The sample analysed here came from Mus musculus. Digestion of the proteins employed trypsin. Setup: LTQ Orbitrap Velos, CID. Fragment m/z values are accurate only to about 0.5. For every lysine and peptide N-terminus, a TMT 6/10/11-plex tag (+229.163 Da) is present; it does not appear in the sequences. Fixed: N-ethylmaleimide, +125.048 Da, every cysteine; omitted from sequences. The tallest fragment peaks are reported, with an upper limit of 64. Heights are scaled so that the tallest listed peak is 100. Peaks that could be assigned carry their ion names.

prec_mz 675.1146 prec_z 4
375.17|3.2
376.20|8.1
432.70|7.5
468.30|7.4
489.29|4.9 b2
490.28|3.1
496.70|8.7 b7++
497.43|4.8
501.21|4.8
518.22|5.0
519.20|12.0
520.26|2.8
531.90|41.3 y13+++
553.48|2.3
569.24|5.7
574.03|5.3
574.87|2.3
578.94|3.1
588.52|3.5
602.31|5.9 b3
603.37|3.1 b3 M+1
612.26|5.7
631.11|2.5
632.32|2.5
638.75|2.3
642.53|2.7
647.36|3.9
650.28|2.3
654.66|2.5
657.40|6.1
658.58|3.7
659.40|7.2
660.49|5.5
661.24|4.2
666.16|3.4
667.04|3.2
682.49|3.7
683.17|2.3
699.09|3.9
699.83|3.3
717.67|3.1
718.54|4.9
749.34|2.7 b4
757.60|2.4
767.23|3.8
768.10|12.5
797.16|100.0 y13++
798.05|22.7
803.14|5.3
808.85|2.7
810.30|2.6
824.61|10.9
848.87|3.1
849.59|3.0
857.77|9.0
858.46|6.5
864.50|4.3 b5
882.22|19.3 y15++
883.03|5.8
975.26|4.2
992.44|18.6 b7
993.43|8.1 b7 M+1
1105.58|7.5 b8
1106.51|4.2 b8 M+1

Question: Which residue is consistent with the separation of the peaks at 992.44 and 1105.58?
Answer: The gap comes to 113.14. The residue that fits is leucine or isoleucine (L/I), residue mass 113.08.

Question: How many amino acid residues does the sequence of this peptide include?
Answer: Peptide length = 21 residues.

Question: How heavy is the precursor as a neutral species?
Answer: The m/z less the proton mass (1.00728), all multiplied by 4, is 2696.429 Da.

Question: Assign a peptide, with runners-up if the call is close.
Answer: QMLM[Oxidation]DAGLPVIHCPSHIIPVR
Estimated confidence: 0.95

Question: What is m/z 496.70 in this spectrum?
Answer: The identity of the m/z 496.70 peak is b7++: the first 7 residues (QMLMDAG), charge 2+.

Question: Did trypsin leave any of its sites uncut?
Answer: The peptide contains none.

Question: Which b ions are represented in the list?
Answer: b2, b3, b4, b5, b7 and b8.